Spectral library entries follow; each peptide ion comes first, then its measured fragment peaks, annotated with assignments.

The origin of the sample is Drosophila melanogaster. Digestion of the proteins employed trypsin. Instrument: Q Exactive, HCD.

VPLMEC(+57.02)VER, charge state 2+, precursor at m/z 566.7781
picco 823.343: 100 y6
picco 183.149: 90 internal-PL-CO
picco 936.430: 79 y7
picco 692.304: 43 y5
picco 175.118: 41 y1
picco 211.144: 37 internal-PL
picco 937.422: 35
picco 169.134: 33 a2
picco 147.112: 30
picco 563.261: 25 y4
picco 197.128: 23 b2
picco 1033.472: 21 y8
picco 130.086: 21
picco 129.102: 16
picco 187.072: 16
picco 331.233: 16
picco 226.708: 15
picco 260.196: 12
picco 421.119: 12 internal-MEC(+57.02)
picco 100.022: 11
picco 457.222: 11
picco 429.228: 10
picco 102.055: 10 immonium E
picco 504.257: 10
picco 157.133: 10
picco 444.315: 10
picco 823.180: 10
picco 141.066: 9
picco 304.160: 9 y2
picco 229.119: 9 internal-VE
picco 520.115: 9
picco 303.752: 9
picco 411.217: 9
picco 159.077: 9
picco 217.136: 8
picco 403.235: 8 y3
picco 259.093: 8
picco 316.112: 7
picco 402.235: 7
picco 136.076: 7
picco 185.128: 7
picco 284.198: 7
picco 543.383: 6
picco 167.983: 6
picco 475.223: 6
picco 120.081: 6
picco 158.092: 6 y1-NH3
picco 389.148: 6 internal-EC(+57.02)V
picco 630.072: 5
picco 449.681: 5
picco 114.395: 5
picco 298.489: 5
Certainty: firm

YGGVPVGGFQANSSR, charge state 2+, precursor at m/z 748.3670
picco 1119.554: 100 y11
picco 278.113: 94 b3
picco 923.431: 80 y9
picco 169.133: 62 internal-VP-CO
picco 221.092: 52 b2
picco 136.076: 49 immonium Y
picco 129.102: 43
picco 349.186: 39 y3
picco 120.081: 30 immonium F
picco 1022.501: 25 y10
picco 197.128: 23 internal-VP
picco 396.224: 20
picco 297.155: 19
picco 175.119: 18 y1
picco 315.167: 16
picco 231.097: 16
picco 254.149: 16 internal-GVP
picco 325.187: 15
picco 186.123: 14
picco 662.322: 12 y6
picco 534.265: 12 y5
picco 414.235: 11
picco 866.410: 11 y8
picco 147.113: 11
picco 1102.533: 10 y11-NH3
picco 159.092: 10
picco 1101.545: 9 y11-H2O
picco 343.198: 9
picco 258.141: 9
picco 203.102: 9
picco 143.081: 9
picco 613.263: 8
picco 247.106: 8
picco 463.226: 8 y4
picco 201.123: 8
picco 101.071: 8 immonium Q
picco 193.097: 7 a2
picco 311.170: 7 internal-GGVP
picco 130.087: 7
picco 809.393: 7 y7
picco 906.409: 7 y9-NH3
picco 567.259: 7
picco 110.072: 7
picco 242.149: 7
picco 102.055: 7
picco 226.118: 7
picco 585.268: 6
picco 430.245: 6
picco 171.113: 6
picco 351.202: 6
picco 233.165: 6
picco 264.134: 6
picco 525.246: 5
picco 214.119: 5 internal-GGV
picco 115.087: 5
picco 173.092: 5
picco 157.133: 5
picco 187.108: 5
picco 228.134: 5
picco 233.092: 5
picco 244.131: 5
picco 204.134: 5
picco 223.107: 5
picco 272.161: 5
Certainty: firm

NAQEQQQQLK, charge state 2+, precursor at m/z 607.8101
picco 110.072: 100
picco 158.092: 74 a2
picco 252.109: 71
picco 101.071: 70 immonium Q
picco 240.097: 50
picco 368.155: 49 internal-QEQ-H2O
picco 147.113: 46 y1
picco 129.102: 44 y1-H2O
picco 186.087: 40 b2
picco 141.066: 39
picco 257.124: 38
picco 130.086: 34 y1-NH3
picco 260.197: 29 y2
picco 314.147: 25 b3
picco 499.285: 25 y4-NH3
picco 351.130: 23
picco 901.473: 23 y7
picco 385.182: 22 internal-QQQ
picco 627.346: 20 y5-NH3
picco 347.181: 20
picco 371.230: 20 y3-NH3
picco 200.140: 19
picco 516.314: 18 y4
picco 175.119: 18
picco 388.254: 18 y3
picco 755.407: 17 y6-NH3
picco 370.246: 17 y3-H2O
picco 129.066: 17
picco 239.114: 17
picco 772.428: 17 y6
picco 113.071: 16
picco 207.088: 15
picco 369.142: 15
picco 241.081: 14
picco 297.119: 14 b3-NH3
picco 498.301: 13 y4-H2O
picco 258.108: 13
picco 169.060: 13 b2-NH3
picco 496.215: 13
picco 497.205: 13
picco 235.082: 13
picco 367.173: 13
picco 479.188: 13
picco 365.195: 13
picco 200.102: 12
picco 644.373: 11 y5
picco 280.093: 11
picco 564.290: 10
picco 238.081: 9
picco 228.134: 9
picco 339.129: 9
picco 183.076: 9
picco 642.287: 9
picco 1012.512: 8 y8-NH3
picco 195.077: 8
picco 883.458: 8 y7-H2O
picco 146.093: 8
picco 372.227: 8
picco 625.264: 8
picco 386.166: 8 internal-QEQ
picco 213.088: 8
picco 197.128: 8
picco 242.150: 8
picco 228.826: 7
Certainty: firm

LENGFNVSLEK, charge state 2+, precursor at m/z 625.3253
picco 215.139: 100 a2
picco 471.292: 56
picco 476.272: 50 y4
picco 120.081: 45 immonium F
picco 243.134: 38 b2
picco 129.102: 37 y1-H2O
picco 147.113: 30 y1
picco 258.145: 28 y2-H2O
picco 319.140: 28 internal-NGF
picco 204.135: 27
picco 227.175: 27
picco 283.140: 26
picco 199.180: 25
picco 169.097: 24
picco 276.156: 23 y2
picco 102.055: 21 immonium E
picco 689.384: 20 y6
picco 173.128: 20
picco 130.087: 18 y1-NH3
picco 201.123: 16
picco 303.203: 16
picco 389.240: 15 y3
picco 268.165: 15
picco 584.379: 14
picco 575.338: 14 y5
picco 186.124: 14
picco 172.072: 14
picco 136.076: 14
picco 385.148: 14
picco 839.406: 14
picco 214.119: 13
picco 212.103: 13
picco 262.118: 12
picco 199.071: 12
picco 1023.522: 11
picco 197.129: 10
picco 1007.510: 10 y9
picco 396.223: 10
picco 738.351: 10
picco 893.473: 9 y8
picco 159.092: 9
picco 226.082: 9
picco 487.232: 9
picco 298.212: 9
picco 175.119: 9
picco 240.135: 8
picco 282.181: 8
picco 697.459: 8
picco 840.392: 8
picco 515.224: 8
picco 274.119: 8
picco 157.134: 8
picco 470.201: 8
picco 467.188: 8
picco 894.463: 8
picco 302.112: 7
picco 768.491: 7
picco 952.486: 7
picco 219.113: 7
picco 227.282: 7
picco 177.103: 7
picco 433.179: 7
picco 141.102: 7
picco 247.107: 7
Certainty: firm

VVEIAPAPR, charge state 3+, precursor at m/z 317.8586
picco 120.081: 100
picco 175.119: 54 y1
picco 199.144: 39 b2
picco 440.262: 33 y4
picco 272.172: 32 y2
picco 171.149: 31 a2
picco 328.186: 25 b3
picco 255.145: 21 y2-NH3
picco 147.113: 21
picco 288.203: 20
picco 129.102: 20
picco 435.272: 19
picco 343.208: 15 y3
picco 155.081: 14
picco 154.097: 14
picco 130.087: 13
picco 233.166: 12
picco 258.146: 11
picco 229.117: 11
picco 158.093: 11 y1-NH3
picco 141.102: 10
picco 136.076: 9
picco 308.683: 8
picco 201.124: 8
picco 276.154: 8
picco 169.097: 7
picco 182.093: 7
picco 116.071: 7
picco 240.135: 7 internal-APA
picco 506.313: 6
picco 215.139: 6
picco 197.130: 6
picco 220.634: 6 y4^2+
picco 115.087: 6
picco 140.081: 6
picco 294.181: 6
picco 375.223: 5
picco 185.165: 5
picco 112.087: 5 immonium R-NH3
picco 271.177: 4
picco 212.140: 4
picco 261.158: 4
picco 103.055: 4
picco 488.310: 4
picco 213.160: 3
picco 243.134: 3
picco 187.144: 3
picco 329.155: 3
picco 329.194: 3
picco 342.203: 3 internal-VEI
picco 244.131: 3
picco 314.171: 3 internal-EIA
picco 423.237: 3 y4-NH3
picco 130.097: 3
picco 472.288: 3
picco 171.165: 3
picco 238.119: 3
picco 102.055: 3 immonium E
picco 511.298: 2 y5
picco 326.183: 2 y3-NH3
picco 101.072: 2
picco 207.142: 2
picco 255.173: 2
picco 303.762: 2
Certainty: firm